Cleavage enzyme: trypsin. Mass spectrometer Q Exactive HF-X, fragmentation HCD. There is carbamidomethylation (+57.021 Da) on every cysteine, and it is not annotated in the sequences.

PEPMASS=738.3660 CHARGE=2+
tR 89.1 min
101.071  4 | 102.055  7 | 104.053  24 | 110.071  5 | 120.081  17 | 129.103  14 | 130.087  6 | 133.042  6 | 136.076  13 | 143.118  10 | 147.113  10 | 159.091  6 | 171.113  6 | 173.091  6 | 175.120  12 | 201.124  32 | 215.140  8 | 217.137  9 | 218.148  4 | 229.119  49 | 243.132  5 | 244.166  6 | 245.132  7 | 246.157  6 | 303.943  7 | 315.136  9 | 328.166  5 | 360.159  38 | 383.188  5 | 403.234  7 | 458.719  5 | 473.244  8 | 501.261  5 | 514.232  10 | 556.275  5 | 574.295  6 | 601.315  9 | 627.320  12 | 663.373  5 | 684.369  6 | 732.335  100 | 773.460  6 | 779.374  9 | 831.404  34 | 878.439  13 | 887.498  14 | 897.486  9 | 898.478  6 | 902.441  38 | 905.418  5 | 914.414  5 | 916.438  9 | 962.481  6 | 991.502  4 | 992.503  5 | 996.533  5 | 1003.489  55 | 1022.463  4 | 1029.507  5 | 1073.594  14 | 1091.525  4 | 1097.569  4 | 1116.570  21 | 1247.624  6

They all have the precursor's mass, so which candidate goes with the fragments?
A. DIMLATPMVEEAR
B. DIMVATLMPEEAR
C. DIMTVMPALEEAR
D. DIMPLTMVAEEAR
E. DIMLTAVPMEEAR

The answer is DIMLTAVPMEEAR, option E. Per candidate, the matched b and y ions number 9 for A, 7 for B, 7 for C, 6 for D and 12 for E.

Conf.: very strong
Assignments:
102.055,E immonium
104.053,M immonium
143.118,internal-AV-28
171.113,internal-AV
173.091,internal-TA
175.120,y1
201.124,a2
215.140,internal-LT
217.137,internal-IM-28
229.119,b2
245.132,internal-IM
246.157,y2
360.159,b3
473.244,b4
556.275,b5-18
574.295,b5
627.320,b6-18
732.335,y6
831.404,y7
902.441,y8
1003.489,y9
1116.570,y10
1247.624,y11